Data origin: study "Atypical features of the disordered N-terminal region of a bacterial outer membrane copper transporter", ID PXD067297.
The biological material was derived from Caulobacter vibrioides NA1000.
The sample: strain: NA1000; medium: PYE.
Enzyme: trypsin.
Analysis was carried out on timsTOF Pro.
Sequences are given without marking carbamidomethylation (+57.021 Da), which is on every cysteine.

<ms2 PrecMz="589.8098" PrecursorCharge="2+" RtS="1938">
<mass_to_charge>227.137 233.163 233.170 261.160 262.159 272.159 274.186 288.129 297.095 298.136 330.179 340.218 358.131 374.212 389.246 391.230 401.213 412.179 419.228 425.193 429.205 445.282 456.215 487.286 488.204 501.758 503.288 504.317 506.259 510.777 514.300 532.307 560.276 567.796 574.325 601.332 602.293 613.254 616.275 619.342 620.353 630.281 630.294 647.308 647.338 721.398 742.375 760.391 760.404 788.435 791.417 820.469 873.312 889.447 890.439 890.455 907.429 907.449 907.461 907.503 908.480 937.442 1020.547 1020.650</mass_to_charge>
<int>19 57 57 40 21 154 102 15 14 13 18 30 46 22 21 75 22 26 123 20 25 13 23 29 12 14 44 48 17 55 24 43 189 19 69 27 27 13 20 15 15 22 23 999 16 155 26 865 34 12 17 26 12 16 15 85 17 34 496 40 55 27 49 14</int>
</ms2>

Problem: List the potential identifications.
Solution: SALFLSNGDVR
Estimated probability: 99%

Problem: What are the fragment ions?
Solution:
| m/z | ion |
|---|---|
| 647.308 | y6 |
| 760.391 | y7 |
| 907.461 | y8 |
| 560.276 | y5 |
| 272.159 | b3 |
| 419.228 | b4 |
| 274.186 | y2 |
| 391.230 | a4 |
| 233.163 | internal LF-CO |
| 510.777 | y9^2+ |
| 1020.547 | y9 |
| 504.317 | a5 |
| 532.307 | b5 |
| 261.160 | internal LF |
| 601.332 | b6-H2O |
| 742.375 | y7-H2O |
| 429.205 | y4-NH3 |
| 514.300 | b5-H2O |
| 401.213 | b4-H2O |
| 630.281 | y6-NH3 |
| 889.447 | y8-H2O |
| 890.439 | y8-NH3 |
| 619.342 | b6 |
| 445.282 | internal ALFL |

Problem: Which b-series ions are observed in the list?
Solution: b3, b4, b5 and b6.

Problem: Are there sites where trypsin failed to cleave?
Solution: No missed sites.

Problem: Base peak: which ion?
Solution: m/z 647.308 corresponds to y6, i.e. the last 6 residues (SNGDVR), charge 1+.

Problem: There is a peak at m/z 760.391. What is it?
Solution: The peak at m/z 760.391 is the ion y7, which here means the last 7 residues (LSNGDVR), charge 1+.